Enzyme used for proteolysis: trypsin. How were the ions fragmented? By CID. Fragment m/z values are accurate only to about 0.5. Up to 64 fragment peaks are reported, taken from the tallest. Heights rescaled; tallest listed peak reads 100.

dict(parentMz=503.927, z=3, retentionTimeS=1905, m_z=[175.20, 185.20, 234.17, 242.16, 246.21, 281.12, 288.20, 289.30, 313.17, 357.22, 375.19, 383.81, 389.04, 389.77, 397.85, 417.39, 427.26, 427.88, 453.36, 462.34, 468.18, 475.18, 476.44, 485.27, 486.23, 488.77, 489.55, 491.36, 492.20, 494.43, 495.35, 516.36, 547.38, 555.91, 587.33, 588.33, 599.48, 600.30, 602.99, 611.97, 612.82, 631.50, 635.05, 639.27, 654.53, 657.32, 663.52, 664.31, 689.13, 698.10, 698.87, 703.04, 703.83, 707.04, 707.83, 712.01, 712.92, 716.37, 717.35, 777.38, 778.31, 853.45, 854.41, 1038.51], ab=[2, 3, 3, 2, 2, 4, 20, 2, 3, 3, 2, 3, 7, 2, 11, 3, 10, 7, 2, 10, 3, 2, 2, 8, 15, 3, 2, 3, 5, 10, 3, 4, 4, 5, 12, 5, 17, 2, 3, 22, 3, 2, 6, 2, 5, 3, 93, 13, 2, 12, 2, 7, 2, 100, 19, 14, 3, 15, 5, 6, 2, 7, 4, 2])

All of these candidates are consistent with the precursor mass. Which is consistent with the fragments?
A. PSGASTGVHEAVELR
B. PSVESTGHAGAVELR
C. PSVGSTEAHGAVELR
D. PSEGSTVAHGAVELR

Which one? A, PSGASTGVHEAVELR. The b and y ions that match come to 22 for A, 12 for B, 13 for C and 12 for D.

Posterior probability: 99%
Interpreted peaks: 175.20 -> y1+, 185.20 -> b2+, 242.16 -> b3+, 288.20 -> y2+, 313.17 -> b4+, 397.85 -> b9++, 417.39 -> y3+, 427.26 -> y7++, 462.34 -> b10++, 516.36 -> y4+, 555.91 -> y10++, 587.33 -> y5+, 588.33 -> y5+ isotope, 599.48 -> y11++, 611.97 -> b13++, 635.05 -> y12++, 639.27 -> b8-H2O+, 657.32 -> b8+, 663.52 -> y13++, 707.04 -> y14++, 716.37 -> y6+, 717.35 -> y6+ isotope, 853.45 -> y7+, 854.41 -> y7+ isotope